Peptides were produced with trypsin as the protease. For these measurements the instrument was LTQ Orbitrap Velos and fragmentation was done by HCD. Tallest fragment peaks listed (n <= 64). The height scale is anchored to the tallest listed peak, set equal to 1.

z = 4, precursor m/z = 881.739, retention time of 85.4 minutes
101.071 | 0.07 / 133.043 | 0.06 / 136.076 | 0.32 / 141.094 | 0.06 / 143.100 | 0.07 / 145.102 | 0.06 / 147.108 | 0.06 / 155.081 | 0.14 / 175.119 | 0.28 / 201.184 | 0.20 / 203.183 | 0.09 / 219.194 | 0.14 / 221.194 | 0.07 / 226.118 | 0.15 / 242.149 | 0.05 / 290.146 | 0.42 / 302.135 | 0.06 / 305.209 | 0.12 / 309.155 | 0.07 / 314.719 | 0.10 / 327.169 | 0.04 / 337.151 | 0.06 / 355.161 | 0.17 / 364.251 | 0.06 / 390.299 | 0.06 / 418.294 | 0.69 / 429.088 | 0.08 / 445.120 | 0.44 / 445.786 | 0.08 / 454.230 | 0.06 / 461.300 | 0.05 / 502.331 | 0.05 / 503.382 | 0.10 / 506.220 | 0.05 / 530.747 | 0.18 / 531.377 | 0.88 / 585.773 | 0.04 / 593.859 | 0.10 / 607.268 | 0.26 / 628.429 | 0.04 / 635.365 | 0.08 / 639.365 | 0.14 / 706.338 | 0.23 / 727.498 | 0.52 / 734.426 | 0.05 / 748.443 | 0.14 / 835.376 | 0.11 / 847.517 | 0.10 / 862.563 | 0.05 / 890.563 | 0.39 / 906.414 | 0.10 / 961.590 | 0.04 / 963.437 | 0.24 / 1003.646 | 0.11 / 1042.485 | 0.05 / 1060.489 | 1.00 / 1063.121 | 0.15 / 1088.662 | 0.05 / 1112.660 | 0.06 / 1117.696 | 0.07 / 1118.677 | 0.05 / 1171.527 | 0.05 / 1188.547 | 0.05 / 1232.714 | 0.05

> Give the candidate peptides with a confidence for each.
[+304.2054]-LLPVYLNC[+57.0215]VLK[+304.2054]SDVLQPGAEVTTDDR
Probability: 99%

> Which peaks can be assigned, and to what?
175.119: y1 | 290.146: y2 | 506.220: y4 | 607.268: y5 | 706.338: y6 | 835.376: y7 | 906.414: y8 | 963.437: y9 | 1060.489: y10 | 530.747: y10^2+ | 1188.547: y11 | 418.294: b1 | 531.377: b2 | 628.429: b3 | 727.498: b4 | 890.563: b5 | 1003.646: b6 | 1117.696: b7 | 961.590: b11^2+ | 1232.714: b16^2+ | 1042.485: y10-18 | 1171.527: y11-17 | 585.773: y11-18^2+ | 390.299: a1 | 503.382: a2 | 862.563: a5 | 155.081: int. PG | 226.118: int. QP | 242.149: int. LQ | 302.135: int. SDV | 355.161: int. PGAE | 454.230: int. PGAEV | 635.365: int. K[+304.2054]SD | 734.426: int. K[+304.2054]SDV | 748.443: int. LK[+304.2054]SD | 101.071: immonium Q | 133.043: immonium C(cam) | 136.076: immonium Y | 305.209: tag ion

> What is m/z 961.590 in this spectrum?
The identity of the m/z 961.590 peak is b11^2+: the first 11 residues (LLPVYLNCVLK), charge 2+.

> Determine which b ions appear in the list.
b1, b2, b3, b4, b5, b6, b7, b11 and b16.

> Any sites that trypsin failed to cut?
The peptide has 1, after K11.